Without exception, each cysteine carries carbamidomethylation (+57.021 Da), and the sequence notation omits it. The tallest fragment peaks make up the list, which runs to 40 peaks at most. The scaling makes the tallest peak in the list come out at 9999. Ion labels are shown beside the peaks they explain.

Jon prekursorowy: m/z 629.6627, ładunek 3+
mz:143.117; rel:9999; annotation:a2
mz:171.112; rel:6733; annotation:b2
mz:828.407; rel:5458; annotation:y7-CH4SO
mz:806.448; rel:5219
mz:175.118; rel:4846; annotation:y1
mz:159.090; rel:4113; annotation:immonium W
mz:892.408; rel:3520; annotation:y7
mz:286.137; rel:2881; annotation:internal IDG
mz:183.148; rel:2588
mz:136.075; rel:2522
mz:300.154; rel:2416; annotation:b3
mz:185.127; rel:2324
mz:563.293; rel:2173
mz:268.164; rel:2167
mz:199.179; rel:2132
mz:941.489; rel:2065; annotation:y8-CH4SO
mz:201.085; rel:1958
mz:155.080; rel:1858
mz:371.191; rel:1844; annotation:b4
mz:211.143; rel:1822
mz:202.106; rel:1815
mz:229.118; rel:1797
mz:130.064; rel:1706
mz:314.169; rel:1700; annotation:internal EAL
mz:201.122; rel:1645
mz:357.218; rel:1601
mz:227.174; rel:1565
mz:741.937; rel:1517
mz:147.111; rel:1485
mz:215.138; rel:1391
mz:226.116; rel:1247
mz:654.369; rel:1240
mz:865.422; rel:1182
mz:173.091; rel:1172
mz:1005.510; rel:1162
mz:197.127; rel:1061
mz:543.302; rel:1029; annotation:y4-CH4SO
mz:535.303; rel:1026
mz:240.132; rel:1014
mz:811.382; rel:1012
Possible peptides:
1. AVEALIDGLLGNNWM(+15.99)VR | 90%
Formula: C83H135N23O25S | Calculated monoisotopic mass: 1885.9720 Da | Error: -3.0 ppm | Explained intensity: 49% | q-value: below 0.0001 | Measured neutral mass: 1885.966 Da | Order not fixed by the main ion series: A1-V2, L5-L10, G11-V16

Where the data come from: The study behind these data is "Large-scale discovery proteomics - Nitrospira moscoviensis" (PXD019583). The sample originates from Nitrospira moscoviensis. The sample: run type: fraction series; strain: M-1; genome: NZ_CP011801.1; material: cells; medium: NOB mineral salts medium with nitrite; setting: membrane bioreactor, steady state; extract: soluble protein fraction, high pH reversed-phase fractionated; fraction: high pH fraction 8. Proteins were digested with trypsin. The instrument was Q Exactive.